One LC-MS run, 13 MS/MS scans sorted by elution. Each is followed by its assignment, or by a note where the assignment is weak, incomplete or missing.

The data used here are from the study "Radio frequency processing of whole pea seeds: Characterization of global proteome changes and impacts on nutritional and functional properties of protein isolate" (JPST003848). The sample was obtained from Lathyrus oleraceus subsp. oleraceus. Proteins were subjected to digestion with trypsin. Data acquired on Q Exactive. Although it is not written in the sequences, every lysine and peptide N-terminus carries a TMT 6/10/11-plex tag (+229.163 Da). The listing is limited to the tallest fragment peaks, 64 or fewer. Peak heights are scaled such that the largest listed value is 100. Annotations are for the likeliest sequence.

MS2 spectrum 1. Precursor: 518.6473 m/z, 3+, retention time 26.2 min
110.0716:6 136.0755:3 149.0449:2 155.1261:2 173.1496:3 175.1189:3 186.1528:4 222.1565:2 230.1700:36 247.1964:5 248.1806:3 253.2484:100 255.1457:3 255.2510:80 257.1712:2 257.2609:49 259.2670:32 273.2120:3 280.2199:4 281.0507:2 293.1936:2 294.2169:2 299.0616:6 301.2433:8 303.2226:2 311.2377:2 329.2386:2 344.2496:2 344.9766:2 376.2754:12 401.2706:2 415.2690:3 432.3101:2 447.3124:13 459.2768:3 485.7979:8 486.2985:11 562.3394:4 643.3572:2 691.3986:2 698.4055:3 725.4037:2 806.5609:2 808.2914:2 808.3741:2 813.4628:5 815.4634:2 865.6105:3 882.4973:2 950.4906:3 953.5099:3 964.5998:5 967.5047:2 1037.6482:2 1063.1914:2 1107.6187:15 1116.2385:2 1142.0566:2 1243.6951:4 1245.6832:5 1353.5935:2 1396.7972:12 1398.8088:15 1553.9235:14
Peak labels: 230.1700 whole tag, 1107.6187 b5, 1553.9235 parent, 447.3124 y2, 376.2754 y1, 562.3394 y3, 415.2690 b3 2+, 136.0755 imm. Y, 725.4037 y4, 967.5047 y6, 294.2169 b1 2+
Matches:
1. KQNYDAK	more likely than not, 80%

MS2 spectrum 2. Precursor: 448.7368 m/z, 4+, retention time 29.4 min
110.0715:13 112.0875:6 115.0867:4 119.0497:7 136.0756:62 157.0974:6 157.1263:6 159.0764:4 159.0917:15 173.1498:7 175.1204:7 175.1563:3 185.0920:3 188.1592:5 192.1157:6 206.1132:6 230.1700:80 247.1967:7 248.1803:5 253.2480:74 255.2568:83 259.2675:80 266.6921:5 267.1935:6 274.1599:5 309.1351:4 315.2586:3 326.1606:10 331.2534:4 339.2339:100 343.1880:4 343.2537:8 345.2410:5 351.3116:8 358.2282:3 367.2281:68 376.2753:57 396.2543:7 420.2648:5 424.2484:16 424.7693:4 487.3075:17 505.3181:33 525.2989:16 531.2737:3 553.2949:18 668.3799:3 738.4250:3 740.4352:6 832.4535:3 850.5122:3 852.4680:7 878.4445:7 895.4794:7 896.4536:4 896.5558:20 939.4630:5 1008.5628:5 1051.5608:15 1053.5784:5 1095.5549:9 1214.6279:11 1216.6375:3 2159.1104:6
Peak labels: none
Matches: no confident match

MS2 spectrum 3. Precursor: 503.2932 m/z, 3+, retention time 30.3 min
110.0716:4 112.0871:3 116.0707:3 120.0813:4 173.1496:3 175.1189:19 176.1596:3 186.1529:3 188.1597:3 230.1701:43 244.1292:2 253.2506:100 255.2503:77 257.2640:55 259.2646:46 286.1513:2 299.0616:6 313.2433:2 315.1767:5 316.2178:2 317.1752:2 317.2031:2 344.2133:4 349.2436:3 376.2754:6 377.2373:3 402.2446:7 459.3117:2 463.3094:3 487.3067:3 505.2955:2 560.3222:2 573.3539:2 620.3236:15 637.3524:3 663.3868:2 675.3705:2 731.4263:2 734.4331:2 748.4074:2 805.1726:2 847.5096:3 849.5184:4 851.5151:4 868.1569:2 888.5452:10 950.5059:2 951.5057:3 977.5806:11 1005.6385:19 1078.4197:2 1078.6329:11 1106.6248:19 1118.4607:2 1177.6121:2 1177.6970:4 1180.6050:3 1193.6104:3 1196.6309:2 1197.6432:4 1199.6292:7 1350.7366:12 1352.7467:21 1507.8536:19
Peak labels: 230.1701 whole tag, 175.1189 y1, 1106.6248 b5, 1507.8536 parent, 620.3236 b3, 1078.6329 a5, 977.5806 b4, 888.5452 y5, 402.2446 y3, 120.0813 imm. F, 377.2373 b1, 112.0871 imm. R-NH3, 349.2436 a1, 505.2955 b2, 286.1513 y2-NH3
Matches:
1. FQDKEVQR	highly likely, 85%
Calculated monoisotopic mass: 1506.8560 Da
Taxon: Pisum sativum

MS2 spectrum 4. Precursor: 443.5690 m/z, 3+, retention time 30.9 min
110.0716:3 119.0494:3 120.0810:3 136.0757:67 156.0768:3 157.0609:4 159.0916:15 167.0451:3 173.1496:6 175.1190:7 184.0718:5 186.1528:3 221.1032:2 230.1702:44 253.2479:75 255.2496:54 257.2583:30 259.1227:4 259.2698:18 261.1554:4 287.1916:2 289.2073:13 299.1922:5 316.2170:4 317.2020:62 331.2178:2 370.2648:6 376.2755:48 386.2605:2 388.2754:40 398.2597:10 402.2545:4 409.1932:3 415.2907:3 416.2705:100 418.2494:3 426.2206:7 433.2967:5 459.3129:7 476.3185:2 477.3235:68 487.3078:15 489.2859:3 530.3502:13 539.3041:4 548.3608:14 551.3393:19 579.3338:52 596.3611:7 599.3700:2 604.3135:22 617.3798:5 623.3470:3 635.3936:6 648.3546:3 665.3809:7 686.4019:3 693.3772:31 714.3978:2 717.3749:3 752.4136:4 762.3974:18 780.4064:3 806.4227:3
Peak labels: 230.1702 whole tag, 604.3135 b4, 159.0916 imm. W, 175.1190 y1, 426.2206 y3, 539.3041 y4, 110.0716 imm. H, 418.2494 b2, 409.1932 y3-NH3, 489.2859 b3, 331.2178 b1
Matches:
1. TSADWINHR	more likely than not, 80%
Apparently also in the isolation window: SVYNSATK (3+), giving 376.2755 y1, 416.2705 b2, 477.3235 y2, 548.3608 y3, 579.3338 b3, 635.3936 y4, 693.3772 b4, 780.4064 b5

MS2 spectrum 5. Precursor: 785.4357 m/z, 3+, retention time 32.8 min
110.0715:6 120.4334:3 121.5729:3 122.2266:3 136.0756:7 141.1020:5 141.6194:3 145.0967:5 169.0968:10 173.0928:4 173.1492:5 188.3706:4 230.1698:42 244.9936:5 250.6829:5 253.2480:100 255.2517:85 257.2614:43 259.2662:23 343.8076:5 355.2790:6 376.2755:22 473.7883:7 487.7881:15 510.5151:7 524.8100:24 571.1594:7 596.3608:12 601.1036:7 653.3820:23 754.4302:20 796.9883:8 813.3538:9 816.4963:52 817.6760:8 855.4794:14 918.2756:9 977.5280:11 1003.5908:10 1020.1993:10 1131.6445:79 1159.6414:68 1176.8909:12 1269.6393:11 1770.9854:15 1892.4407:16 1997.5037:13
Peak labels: 1159.6414 b7, 816.4963 b3, 230.1698 whole tag, 653.3820 y4, 376.2755 y1, 754.4302 y5, 487.7881 b5 2+, 855.4794 y6, 596.3608 y3, 136.0756 imm. Y
Matches:
1. KNDASGQPATATTGGYK	almost certain, 99%
Calculated monoisotopic mass: 2353.2846 Da
Taxon: Pisum sativum

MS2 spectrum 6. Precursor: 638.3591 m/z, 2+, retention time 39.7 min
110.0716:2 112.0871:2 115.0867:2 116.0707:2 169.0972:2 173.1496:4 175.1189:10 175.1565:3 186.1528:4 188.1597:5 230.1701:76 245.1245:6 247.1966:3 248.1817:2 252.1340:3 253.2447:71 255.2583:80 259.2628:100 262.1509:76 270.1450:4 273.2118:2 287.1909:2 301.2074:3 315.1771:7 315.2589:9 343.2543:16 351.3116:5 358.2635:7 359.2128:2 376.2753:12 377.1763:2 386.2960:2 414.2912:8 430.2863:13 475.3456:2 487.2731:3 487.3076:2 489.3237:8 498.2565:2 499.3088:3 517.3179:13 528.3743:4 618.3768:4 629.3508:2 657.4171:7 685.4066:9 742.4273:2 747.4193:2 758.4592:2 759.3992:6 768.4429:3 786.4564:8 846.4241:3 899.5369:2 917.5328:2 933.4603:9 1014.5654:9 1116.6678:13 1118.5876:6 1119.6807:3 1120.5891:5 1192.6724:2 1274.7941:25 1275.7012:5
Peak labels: none
Matches: none found

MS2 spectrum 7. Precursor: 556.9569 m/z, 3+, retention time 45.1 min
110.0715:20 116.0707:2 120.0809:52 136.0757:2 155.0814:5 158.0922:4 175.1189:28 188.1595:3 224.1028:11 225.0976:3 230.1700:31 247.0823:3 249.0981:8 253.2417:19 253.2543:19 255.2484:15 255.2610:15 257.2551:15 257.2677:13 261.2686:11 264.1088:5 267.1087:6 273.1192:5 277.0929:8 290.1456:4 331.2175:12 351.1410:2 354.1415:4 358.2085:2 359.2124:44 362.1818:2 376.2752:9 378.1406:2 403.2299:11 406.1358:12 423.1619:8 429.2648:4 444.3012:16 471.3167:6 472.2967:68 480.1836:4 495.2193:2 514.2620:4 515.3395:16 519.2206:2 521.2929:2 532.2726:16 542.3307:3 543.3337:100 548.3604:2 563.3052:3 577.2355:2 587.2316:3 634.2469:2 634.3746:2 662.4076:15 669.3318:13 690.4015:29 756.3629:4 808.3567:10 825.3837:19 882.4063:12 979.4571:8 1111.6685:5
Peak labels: none
Matches: none found

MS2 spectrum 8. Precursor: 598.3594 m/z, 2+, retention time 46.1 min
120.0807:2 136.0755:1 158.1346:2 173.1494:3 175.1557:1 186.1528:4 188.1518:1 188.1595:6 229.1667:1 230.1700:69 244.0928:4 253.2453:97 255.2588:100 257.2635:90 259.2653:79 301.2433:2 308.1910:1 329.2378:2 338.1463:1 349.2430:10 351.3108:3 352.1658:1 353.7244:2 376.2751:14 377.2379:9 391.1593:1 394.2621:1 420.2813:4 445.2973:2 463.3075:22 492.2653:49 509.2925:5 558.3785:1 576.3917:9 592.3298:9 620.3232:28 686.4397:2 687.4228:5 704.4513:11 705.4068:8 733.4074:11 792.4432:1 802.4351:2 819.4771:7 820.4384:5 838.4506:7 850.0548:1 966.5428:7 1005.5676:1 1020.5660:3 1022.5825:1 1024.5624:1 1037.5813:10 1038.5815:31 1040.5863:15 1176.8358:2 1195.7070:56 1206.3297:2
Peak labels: 230.1700 whole tag, 1195.7070 parent, 492.2653 b2, 620.3232 b4, 463.3075 y2, 376.2751 y1, 733.4074 b5, 704.4513 y5, 349.2430 a1, 377.2379 b1, 576.3917 y3, 592.3298 a4, 819.4771 y6, 687.4228 y5-NH3, 820.4384 b6, 244.0928 int. DGA, 802.4351 b6-H2O, 120.0807 imm. F, 686.4397 y5-H2O, 445.2973 y2-H2O, 792.4432 a6, 558.3785 y3-H2O
Matches:
1. FDGAISK	less likely, 35%

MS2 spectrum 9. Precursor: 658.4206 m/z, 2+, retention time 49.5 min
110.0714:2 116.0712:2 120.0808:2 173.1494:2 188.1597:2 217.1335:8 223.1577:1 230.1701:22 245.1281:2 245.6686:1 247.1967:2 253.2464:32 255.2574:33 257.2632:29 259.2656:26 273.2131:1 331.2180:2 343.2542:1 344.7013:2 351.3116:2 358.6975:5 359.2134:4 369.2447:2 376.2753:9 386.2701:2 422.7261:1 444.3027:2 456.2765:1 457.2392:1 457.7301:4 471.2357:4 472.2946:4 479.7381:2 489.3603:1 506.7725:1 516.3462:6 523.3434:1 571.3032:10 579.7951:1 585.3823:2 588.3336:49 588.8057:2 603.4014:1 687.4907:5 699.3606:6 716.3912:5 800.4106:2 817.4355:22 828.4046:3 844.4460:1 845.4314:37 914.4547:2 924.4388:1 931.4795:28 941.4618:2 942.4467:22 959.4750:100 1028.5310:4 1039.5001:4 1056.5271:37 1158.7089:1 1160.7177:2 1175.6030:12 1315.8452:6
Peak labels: 230.1701 whole tag, 376.2753 y1, 359.2134 b1, 472.2946 b2, 331.2180 a1, 444.3027 a2, 585.3823 b3, 603.4014 y3, 489.3603 y2
Matches:
1. ELIQNIK	less likely, 30%
2. EIIQNLK	less likely, 30%

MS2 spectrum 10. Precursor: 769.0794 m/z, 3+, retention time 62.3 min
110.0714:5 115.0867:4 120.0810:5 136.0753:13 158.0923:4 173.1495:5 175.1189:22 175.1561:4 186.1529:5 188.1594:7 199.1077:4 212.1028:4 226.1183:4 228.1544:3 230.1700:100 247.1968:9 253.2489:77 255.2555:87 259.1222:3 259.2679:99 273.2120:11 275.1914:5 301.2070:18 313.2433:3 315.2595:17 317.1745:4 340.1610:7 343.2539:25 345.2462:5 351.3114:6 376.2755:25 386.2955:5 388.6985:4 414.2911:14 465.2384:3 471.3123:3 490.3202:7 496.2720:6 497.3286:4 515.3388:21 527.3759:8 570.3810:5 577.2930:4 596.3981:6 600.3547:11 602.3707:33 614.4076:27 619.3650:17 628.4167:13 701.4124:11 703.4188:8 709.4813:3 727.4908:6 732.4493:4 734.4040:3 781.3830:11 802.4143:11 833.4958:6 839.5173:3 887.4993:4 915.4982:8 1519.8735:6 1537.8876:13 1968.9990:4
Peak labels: none
Matches: unassigned

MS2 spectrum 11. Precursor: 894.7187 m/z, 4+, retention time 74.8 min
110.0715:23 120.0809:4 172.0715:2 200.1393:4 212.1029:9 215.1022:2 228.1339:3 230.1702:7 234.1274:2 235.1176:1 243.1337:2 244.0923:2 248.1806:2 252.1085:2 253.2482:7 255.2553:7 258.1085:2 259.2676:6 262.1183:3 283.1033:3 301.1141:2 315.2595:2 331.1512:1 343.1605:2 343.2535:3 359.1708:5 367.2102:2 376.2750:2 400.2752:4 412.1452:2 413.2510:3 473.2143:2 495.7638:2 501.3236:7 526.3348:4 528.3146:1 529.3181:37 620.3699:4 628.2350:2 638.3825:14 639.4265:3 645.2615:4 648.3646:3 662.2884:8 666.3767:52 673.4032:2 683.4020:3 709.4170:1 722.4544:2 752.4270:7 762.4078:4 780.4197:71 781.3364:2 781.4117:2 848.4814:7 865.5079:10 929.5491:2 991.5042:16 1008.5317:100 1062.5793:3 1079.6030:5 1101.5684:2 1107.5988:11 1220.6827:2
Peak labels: none
Matches: none found

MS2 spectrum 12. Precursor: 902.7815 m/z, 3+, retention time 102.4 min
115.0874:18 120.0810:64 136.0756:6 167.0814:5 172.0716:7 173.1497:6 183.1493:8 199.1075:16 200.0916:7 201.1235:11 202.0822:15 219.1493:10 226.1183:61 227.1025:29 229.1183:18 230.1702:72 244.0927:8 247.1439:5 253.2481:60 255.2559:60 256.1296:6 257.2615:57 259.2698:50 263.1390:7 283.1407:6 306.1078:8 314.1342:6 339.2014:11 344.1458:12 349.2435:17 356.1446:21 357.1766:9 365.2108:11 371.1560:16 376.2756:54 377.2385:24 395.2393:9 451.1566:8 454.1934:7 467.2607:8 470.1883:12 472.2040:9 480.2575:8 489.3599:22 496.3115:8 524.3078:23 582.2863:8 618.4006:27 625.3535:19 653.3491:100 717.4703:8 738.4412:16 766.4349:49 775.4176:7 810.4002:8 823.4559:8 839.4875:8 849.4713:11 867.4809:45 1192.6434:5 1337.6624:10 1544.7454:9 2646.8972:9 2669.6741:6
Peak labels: none
Matches: no reliable match

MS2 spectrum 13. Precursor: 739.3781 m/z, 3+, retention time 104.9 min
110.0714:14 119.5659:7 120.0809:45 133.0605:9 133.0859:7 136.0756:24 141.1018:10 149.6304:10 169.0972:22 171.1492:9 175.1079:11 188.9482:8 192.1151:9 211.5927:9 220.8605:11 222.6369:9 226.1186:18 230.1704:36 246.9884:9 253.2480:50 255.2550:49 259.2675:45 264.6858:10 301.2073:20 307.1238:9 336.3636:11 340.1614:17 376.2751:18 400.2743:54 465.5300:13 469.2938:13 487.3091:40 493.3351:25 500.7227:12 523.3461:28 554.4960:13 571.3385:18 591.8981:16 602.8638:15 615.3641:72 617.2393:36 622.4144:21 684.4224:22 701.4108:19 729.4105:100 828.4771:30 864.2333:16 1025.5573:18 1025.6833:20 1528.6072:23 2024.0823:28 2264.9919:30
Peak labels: none
Matches: none found